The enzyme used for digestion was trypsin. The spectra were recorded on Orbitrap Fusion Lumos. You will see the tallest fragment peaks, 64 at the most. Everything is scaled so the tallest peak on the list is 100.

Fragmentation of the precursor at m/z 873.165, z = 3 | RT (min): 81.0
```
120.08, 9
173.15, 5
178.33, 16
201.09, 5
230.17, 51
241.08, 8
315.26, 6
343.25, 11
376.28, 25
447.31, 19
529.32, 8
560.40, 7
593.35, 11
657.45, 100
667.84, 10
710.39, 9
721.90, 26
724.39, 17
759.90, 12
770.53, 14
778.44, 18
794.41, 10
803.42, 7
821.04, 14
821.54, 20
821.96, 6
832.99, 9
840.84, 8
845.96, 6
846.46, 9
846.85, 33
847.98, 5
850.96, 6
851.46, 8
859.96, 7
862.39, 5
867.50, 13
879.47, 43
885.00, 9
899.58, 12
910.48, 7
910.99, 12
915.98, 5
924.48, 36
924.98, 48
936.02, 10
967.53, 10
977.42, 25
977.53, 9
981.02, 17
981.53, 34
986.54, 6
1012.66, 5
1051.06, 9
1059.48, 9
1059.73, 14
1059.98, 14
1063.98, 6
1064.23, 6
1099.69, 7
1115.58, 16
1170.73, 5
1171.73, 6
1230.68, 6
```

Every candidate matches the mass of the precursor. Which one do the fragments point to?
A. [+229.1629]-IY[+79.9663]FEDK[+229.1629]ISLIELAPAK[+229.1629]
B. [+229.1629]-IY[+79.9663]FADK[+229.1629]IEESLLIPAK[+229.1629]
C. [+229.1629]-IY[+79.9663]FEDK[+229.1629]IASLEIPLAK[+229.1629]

Option C. Tally of matched b and y ions: 9 for A, 9 for B and 20 for C.

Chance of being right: 0.99
What each peak is: 657.45 -> y_4 | 230.17 -> tag ion | 924.98 -> b_11^2+ 13C | 924.48 -> b_11^2+ | 981.53 -> b_12^2+ 13C | 376.28 -> y_1 | 977.42 -> b_5 | 821.54 -> y_11^2+ 13C | 447.31 -> y_2 | 724.39 -> b_7^2+ | 981.02 -> b_12^2+ | 770.53 -> y_5 | 821.04 -> y_11^2+ | 867.50 -> prec-NH3^3+ | 759.90 -> b_8^2+ | 899.58 -> y_6 | 343.25 -> b_1 | 667.84 -> b_6^2+ | 794.41 -> b_9-H2O^2+ | 120.08 -> immonium F | 851.46 -> b_10-NH3^2+ | 1099.69 -> y_8 | 859.96 -> b_10^2+ | 560.40 -> y_3 | 803.42 -> b_9^2+ | 1171.73 -> y_9 13C | 315.26 -> a_1 | 850.96 -> b_10-H2O^2+ | 1170.73 -> y_9 | 1012.66 -> y_7 | 915.98 -> b_11-NH3^2+ | 862.39 -> b_4